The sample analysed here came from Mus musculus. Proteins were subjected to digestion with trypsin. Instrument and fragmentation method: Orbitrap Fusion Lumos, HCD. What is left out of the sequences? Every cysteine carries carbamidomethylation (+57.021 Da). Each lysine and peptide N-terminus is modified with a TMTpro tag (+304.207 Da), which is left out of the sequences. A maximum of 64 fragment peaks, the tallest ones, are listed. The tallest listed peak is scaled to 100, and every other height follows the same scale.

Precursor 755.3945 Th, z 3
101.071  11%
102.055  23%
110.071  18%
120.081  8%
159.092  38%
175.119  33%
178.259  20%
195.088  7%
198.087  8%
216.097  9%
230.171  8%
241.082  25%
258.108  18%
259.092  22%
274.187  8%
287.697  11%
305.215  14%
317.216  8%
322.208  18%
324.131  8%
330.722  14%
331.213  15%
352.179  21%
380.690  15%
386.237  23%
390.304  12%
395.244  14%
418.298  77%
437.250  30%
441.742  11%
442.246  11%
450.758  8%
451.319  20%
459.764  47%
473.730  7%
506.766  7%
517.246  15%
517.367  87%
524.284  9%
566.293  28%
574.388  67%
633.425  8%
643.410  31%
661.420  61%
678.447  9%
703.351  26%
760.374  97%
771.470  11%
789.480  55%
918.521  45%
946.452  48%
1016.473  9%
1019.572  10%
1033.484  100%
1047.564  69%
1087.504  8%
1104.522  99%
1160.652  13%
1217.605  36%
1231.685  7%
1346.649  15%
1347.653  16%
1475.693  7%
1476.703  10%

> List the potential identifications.
1. LVGSQEELASWGHEYVR - 0.99

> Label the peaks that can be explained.
- imm Q, 101.071
- imm E, 102.055
- imm H, 110.071
- imm W, 159.092
- y1, 175.119
- internal GH, 195.088
- internal SQ-H2O, 198.087
- internal SQ, 216.097
- internal EE-H2O, 241.082
- internal QE, 258.108
- internal EE, 259.092
- y2, 274.187
- tag ion, 305.215
- internal GHE, 324.131
- y5^2, 352.179
- y6^2, 380.690
- a1, 390.304
- b1, 418.298
- y3, 437.250
- y7^2, 473.730
- y8^2, 517.246
- b2, 517.367
- y4, 566.293
- b3, 574.388
- a4, 633.425
- b4-H2O, 643.410
- b4, 661.420
- y5, 703.351
- y6, 760.374
- b5-H2O, 771.470
- b5, 789.480
- b6, 918.521
- y7, 946.452
- a7, 1019.572
- y8, 1033.484
- b7, 1047.564
- y9-NH3, 1087.504
- y9, 1104.522
- b8, 1160.652
- y10, 1217.605
- b9, 1231.685
- y11, 1346.649
- y11 isotope, 1347.653
- y12, 1475.693
- y12 isotope, 1476.703

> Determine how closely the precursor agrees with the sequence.
A theoretical m/z of 755.3925 puts the error at +2.6 ppm.

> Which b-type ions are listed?
b1, b2, b3, b4, b5, b6, b7, b8 and b9.